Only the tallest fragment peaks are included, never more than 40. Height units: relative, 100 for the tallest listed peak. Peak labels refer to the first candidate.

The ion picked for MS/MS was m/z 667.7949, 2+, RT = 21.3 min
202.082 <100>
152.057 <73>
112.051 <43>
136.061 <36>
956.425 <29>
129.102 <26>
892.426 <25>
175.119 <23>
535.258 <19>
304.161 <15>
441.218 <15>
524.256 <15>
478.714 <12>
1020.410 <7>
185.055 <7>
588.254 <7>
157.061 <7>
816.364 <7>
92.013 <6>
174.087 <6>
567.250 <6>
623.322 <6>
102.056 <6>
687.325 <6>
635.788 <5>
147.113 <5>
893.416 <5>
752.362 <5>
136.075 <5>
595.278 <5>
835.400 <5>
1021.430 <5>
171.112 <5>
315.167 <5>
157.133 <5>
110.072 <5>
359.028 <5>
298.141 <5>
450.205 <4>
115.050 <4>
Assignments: y1 at 175.119, y2 at 304.161, y3 at 441.218, y4 at 588.254, y5 at 687.325, y6 at 816.364, y8 at 1020.410, y9²⁺ at 567.250, b2 at 202.082, b3 at 315.167, y4-CH4SO at 524.256, y5-CH4SO at 623.322, y6-CH4SO at 752.362, y8-CH4SO at 956.425, y9-CH4SO²⁺ at 535.258, b2-NH3 at 185.055, b3-NH3 at 298.141, a2 at 174.087, imm E at 102.056, imm H at 110.072
Candidate peptides: {"SNLGM(ox)EVM(ox)HER": "99%"}
Modified residues: oxidation on M5 and oxidation on M8
Mass error: -0.2 ppm
Bond coverage: 8 of 10
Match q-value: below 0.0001
From protein: Photosystem II protein D1 (psbA, G9FI60)
Residues: 324-334
Observed mass: 1333.575 Da
Stretches of unproven order: S1-N2, G4-M5

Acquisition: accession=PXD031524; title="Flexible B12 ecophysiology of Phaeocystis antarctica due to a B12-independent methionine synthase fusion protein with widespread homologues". Species: Phaeocystis antarctica. The sample was digested using trypsin. What were the spectra measured on? Q Exactive.